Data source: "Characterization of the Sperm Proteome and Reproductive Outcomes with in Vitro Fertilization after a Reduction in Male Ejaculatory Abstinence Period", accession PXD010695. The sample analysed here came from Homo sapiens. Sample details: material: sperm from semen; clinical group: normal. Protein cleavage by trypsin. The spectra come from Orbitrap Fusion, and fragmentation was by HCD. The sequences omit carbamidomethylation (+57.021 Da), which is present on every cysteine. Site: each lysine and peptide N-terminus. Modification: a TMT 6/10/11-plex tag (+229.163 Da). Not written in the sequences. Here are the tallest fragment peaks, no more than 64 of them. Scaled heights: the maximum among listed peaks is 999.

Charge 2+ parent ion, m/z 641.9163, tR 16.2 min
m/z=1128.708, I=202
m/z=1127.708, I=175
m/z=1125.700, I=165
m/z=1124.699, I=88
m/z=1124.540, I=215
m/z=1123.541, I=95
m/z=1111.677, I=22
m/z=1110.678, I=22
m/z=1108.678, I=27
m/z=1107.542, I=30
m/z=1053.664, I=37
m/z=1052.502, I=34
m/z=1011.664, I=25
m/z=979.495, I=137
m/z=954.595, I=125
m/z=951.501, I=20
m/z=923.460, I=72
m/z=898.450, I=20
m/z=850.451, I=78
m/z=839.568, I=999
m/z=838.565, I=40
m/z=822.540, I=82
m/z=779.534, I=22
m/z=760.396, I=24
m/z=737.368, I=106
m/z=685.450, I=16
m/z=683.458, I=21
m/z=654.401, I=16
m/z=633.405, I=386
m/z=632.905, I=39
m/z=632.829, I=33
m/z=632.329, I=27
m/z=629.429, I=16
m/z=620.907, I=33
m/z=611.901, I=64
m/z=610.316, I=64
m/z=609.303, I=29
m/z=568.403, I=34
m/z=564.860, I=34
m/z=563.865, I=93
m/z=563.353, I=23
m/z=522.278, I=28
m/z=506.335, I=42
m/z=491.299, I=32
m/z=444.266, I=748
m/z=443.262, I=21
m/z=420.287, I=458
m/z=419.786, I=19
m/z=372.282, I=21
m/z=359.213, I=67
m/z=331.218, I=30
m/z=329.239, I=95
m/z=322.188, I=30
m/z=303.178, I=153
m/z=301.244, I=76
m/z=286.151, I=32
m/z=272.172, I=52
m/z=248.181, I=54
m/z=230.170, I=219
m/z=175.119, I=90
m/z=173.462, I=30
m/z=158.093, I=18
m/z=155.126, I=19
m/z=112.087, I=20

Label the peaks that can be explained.
y1 +R (175.12), y2 +P (272.17), y3 +K (629.43), y5 +PI (839.57), y5^2+ (420.29), y6 +D (954.60), b1 +V (329.24), b2 +D (444.27), b4 +PI (654.40), b5 +K (1011.66), b5^2+ (506.34), y1-NH3 (158.09), y5-NH3 (822.54), a1 (301.24), prec-H2O^2+ (632.91), prec-NH3^2+ (633.41), internal PIK (568.40), imm. R-NH3 (112.09), intact tag (230.17)

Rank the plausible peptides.
VDPIKPR
Conf.: secure, 98%
Another precursor seems to contribute: EYSQLEQR, charge 2, m/z 641.34; its peaks: y2 (303.18), b2 (522.28), b4 (737.37), y6 (760.40), b5 (850.45), y7 (923.46), b6 (979.50)